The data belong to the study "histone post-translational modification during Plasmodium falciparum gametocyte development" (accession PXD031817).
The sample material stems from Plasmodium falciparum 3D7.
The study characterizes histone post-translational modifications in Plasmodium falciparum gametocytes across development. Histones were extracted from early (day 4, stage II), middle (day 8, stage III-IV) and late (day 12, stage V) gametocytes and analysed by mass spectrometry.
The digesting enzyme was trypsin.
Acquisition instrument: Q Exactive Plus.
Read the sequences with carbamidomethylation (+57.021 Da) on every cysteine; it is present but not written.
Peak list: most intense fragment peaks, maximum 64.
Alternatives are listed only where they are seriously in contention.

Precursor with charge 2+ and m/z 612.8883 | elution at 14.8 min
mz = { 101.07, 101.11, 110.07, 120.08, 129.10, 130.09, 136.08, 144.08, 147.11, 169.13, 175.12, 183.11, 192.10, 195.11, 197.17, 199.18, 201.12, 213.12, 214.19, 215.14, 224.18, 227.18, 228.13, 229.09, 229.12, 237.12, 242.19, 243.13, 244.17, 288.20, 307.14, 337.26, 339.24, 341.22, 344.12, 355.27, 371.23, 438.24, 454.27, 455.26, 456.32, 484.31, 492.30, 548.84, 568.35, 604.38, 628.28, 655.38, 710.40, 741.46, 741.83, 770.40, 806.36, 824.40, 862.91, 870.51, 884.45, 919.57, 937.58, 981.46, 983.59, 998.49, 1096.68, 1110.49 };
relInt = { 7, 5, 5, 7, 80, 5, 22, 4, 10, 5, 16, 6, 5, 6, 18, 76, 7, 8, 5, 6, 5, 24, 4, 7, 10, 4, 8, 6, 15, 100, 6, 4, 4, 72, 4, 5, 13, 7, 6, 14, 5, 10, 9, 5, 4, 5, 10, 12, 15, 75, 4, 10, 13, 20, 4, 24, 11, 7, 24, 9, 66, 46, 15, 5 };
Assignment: KILEPLKDLR, probability 0.99
Modified residues: none | Calculated monoisotopic mass: 1223.7602 Da | Mass error: +1.5 ppm | Explained intensity: 41% | Backbone bonds with an ion: 6 of 9 | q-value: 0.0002 | Protein match: RNA helicase (PF3D7_0320800, O97285) | Location: 39-48 | Organism: Plasmodium falciparum | Observed mass: 1223.762 Da | Order not fixed by the main ion series: P5-D8
What each peak is: y2 = 288.20, y6 = 741.46, y8 = 983.59, b8 = 937.58, y7 = 870.51, y1 = 175.12, y9 = 1096.68, y6^2+ = 371.23, b4 = 484.31, y8^2+ = 492.30, b2 = 242.19, b8-H2O = 919.57, int PLKD = 454.27, b2-H2O = 224.18, y9^2+ = 548.84, precursor-NH3^2+ = 604.38, a2 = 214.19, a4 = 456.32, b3 = 355.27, a1 = 101.11, b3-H2O = 337.26, int PLK = 339.24
Likely also present: LINNDSINPPK [z=2] - y1 = 147.11, b2 = 227.18, y2 = 244.17, b3 = 341.22, b4 = 455.26, y5 = 568.35, y6 = 655.38, b7 = 770.40, b8 = 884.45, y9 = 998.49